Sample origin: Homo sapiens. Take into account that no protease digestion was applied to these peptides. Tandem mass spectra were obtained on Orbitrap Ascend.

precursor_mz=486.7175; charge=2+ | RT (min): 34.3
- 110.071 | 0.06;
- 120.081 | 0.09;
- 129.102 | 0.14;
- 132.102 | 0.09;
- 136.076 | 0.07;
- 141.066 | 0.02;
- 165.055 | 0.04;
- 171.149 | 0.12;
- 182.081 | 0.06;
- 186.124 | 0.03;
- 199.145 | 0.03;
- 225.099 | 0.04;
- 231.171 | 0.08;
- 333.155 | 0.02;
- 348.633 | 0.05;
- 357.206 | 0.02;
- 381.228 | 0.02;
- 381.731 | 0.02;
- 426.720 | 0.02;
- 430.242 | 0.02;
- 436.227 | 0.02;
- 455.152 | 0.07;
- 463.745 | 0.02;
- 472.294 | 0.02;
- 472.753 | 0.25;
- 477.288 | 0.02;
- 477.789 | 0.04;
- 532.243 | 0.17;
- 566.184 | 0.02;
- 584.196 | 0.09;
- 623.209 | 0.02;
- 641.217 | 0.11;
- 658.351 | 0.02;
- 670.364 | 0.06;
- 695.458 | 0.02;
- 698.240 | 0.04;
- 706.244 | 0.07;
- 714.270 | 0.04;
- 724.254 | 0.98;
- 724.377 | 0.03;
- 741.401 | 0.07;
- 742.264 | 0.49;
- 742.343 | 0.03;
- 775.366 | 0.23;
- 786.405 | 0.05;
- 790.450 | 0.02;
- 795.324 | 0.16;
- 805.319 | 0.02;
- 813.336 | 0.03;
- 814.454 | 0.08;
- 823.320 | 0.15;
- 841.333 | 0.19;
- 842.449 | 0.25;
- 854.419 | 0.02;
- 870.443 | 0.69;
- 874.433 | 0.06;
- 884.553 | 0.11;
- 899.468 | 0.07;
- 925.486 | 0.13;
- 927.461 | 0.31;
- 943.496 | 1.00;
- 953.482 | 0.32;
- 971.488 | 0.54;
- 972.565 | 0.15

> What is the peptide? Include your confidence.
HSDDEGTVL [99%]

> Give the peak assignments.
imm H 110.071
y1+ 132.102
b2+ 225.099
y2+ 231.171
b4+ 455.152
b5-H2O+ 566.184
b5+ 584.196
b6-H2O+ 623.209
b6+ 641.217
a7+ 714.270
b7-H2O+ 724.254
b7+ 742.264
a8+ 813.336
b8-H2O+ 823.320
b8+ 841.333

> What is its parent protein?
AH receptor-interacting protein (AIP, O00170), residues 42 to 50.